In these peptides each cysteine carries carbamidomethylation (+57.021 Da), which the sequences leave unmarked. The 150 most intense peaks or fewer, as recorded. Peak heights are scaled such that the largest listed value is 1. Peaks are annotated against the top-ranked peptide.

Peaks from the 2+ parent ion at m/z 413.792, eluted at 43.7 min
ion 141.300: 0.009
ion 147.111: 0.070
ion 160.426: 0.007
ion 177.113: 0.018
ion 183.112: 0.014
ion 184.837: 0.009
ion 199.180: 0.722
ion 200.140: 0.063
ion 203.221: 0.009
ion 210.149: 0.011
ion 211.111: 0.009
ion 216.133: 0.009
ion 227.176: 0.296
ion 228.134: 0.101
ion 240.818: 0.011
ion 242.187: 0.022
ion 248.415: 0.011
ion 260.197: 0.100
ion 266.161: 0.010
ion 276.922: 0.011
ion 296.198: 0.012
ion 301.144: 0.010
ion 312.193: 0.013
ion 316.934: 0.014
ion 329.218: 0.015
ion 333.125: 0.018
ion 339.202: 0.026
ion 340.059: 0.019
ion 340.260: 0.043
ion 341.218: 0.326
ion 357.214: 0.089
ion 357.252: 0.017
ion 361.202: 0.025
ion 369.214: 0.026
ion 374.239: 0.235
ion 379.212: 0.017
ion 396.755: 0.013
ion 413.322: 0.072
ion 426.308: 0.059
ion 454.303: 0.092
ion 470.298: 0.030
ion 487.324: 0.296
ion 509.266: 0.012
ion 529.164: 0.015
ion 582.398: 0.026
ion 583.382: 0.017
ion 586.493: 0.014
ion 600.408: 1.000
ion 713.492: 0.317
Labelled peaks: 147.111 y1; 199.180 a2; 200.140 internal LN-CO; 227.176 b2; 228.134 internal LN; 242.187 y2-H2O; 260.197 y2; 340.260 b3; 341.218 internal LLN; 357.214 y3-NH3; 357.252 y6++; 374.239 y3; 454.303 internal LLLN; 470.298 y4-NH3; 487.324 y4; 583.382 y5-NH3; 600.408 y5; 713.492 y6
Call: LLLLNLK
Match confidence: 95%
Theoretical neutral mass: 825.5688 Da; Intensity explained: 88%; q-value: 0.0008; Neutral mass: 825.569 Da; Residues the ladder does not order: none

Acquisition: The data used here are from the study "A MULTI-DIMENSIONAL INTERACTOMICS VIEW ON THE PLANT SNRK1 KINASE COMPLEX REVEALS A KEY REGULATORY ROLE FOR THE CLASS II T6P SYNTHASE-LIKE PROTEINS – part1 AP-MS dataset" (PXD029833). Taxon: Arabidopsis thaliana. enzyme=trypsin.